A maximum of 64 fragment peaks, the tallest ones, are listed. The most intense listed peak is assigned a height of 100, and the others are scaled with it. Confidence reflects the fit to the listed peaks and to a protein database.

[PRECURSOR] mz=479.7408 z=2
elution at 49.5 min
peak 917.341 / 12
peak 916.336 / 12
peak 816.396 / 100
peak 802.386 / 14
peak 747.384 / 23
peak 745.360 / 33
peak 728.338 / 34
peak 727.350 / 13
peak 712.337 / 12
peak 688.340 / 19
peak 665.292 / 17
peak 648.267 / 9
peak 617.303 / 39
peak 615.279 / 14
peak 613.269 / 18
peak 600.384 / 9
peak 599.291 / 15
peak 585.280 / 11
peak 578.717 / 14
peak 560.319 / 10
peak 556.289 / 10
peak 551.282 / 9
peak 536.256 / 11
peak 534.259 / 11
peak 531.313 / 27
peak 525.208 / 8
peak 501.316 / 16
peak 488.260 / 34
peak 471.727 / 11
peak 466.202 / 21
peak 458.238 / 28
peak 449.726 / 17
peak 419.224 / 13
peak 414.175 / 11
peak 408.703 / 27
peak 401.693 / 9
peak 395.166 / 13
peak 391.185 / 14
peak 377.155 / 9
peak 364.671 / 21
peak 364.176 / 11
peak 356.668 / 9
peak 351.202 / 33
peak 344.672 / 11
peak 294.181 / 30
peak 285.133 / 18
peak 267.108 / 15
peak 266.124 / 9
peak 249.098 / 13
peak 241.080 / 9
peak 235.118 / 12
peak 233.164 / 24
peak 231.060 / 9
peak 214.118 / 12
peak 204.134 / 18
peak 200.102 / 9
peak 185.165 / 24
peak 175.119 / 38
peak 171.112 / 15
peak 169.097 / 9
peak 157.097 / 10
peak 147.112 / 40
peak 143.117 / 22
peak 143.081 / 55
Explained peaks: 147.112: y_1 +K, 204.134: y_2 +G, 351.202: y_3 +F, 488.260: y_4 +H, 617.303: y_5 +E, 745.360: y_6 +Q, 816.396: y_7 +A, 408.703: y_7++, 143.081: b_1 +[+43.0058]-V, 214.118: b_2 +A, 599.291: y_5-H2O, 727.350: y_6-H2O, 728.338: y_6-NH3, 364.176: y_6-H2O++, 364.671: y_6-NH3++, 200.102: internal-AQ, 249.098: internal-EH-H2O, 267.108: internal-EH, 285.133: internal-HF, 377.155: internal-QEH-H2O, 395.166: internal-QEH, 414.175: internal-EHF, 466.202: internal-AQEH
Sequences that fit:
  [+43.0058]-VAQEHFGK | fairly confident
Precursor error: +0.2 ppm
Share of listed intensity explained: 49%
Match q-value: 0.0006
Observed mass: 957.467 Da
Order not fixed by the main ion series: none

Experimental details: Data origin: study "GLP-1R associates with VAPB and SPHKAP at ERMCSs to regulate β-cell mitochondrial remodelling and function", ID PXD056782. Organism of origin: Rattus norvegicus. Sample details: material: beta cell line (insulinoma cells); extract: anti-FLAG co-immunoprecipitate, on-bead tryptic digest. The peptides result from digestion with trypsin. The peptide ions were fragmented by HCD; the mass spectrometer was Q Exactive.